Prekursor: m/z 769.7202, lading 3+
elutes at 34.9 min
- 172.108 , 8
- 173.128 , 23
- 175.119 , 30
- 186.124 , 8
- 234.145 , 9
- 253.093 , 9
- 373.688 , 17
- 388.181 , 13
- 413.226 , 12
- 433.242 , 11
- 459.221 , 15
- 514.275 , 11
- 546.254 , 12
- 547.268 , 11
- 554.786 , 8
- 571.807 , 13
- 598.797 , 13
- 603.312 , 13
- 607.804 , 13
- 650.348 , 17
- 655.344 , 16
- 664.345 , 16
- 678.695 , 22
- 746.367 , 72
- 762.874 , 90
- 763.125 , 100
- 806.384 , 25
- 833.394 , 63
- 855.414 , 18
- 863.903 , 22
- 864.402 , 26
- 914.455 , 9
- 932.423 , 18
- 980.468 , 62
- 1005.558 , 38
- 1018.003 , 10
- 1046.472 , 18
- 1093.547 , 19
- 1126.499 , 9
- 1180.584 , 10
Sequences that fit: {"SGKDASKPTPGTSLFSPSEGAASK": "fairly high, 90%"}
Theoretical neutral mass: 2306.1390 Da
Order not shown by the fragments: S1-K3, K7-T12, P17-E19, G20-A22, S23-K24
Explained peaks:
- 172.108 , 8 ?
- 173.128 , 23 ?
- 175.119 , 30 ?
- 186.124 , 8 GK internal
- 234.145 , 9 y2+
- 253.093 , 9 ?
- 373.688 , 17 y8++
- 388.181 , 13 b4+
- 413.226 , 12 ?
- 433.242 , 11 y5+
- 459.221 , 15 b5+
- 514.275 , 11 ?
- 546.254 , 12 b6+
- 547.268 , 11 ?
- 554.786 , 8 ?
- 571.807 , 13 ?
- 598.797 , 13 b13-H2O++
- 603.312 , 13 PGTSLF internal
- 607.804 , 13 b13++
- 650.348 , 17 ?
- 655.344 , 16 b14-H2O++
- 664.345 , 16 b14++
- 678.695 , 22 ?
- 746.367 , 72 y8+
- 762.874 , 90 ?
- 763.125 , 100 ?
- 806.384 , 25 ?
- 833.394 , 63 y9+
- 855.414 , 18 b9-NH3+
- 863.903 , 22 ?
- 864.402 , 26 ?
- 914.455 , 9 ?
- 932.423 , 18 ?
- 980.468 , 62 y10+
- 1005.558 , 38 ?
- 1018.003 , 10 y21++
- 1046.472 , 18 ?
- 1093.547 , 19 y11+
- 1126.499 , 9 ?
- 1180.584 , 10 y12+

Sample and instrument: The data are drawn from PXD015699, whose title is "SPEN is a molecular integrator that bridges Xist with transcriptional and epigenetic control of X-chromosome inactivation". The sample under study is from Mus musculus. Recorded for this sample: material: nuclear extract; extract: GFP-trap immunoprecipitate. The peptides result from digestion with trypsin. The measurements used Q Exactive HF-X as the mass spectrometer and HCD for fragmentation.